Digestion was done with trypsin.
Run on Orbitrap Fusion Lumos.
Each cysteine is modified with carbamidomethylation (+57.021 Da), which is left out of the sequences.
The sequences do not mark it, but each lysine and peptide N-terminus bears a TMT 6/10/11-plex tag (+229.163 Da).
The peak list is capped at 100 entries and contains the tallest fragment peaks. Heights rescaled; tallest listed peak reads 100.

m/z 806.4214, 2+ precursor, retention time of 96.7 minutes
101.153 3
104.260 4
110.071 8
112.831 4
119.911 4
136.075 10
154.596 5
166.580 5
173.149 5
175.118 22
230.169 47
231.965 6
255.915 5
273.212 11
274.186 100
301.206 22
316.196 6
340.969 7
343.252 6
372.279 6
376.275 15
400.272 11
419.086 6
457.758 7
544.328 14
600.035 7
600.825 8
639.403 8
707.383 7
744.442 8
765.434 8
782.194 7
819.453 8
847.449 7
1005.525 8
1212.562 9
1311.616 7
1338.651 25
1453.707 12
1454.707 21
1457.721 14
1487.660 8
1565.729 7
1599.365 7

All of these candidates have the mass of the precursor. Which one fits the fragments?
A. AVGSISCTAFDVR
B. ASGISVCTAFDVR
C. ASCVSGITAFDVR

Answer: A (AVGSISCTAFDVR). Compare the matched b and y ions: 9 for A, 7 for B and 6 for C.

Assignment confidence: firm
Annotation:
175.118,y1
230.169,tag ion
273.212,a1
274.186,y2
301.206,b1
372.279,a2
400.272,b2
544.328,b4
639.403,b5-18
744.442,b6
1005.525,b8
1212.562,y11
1338.651,b11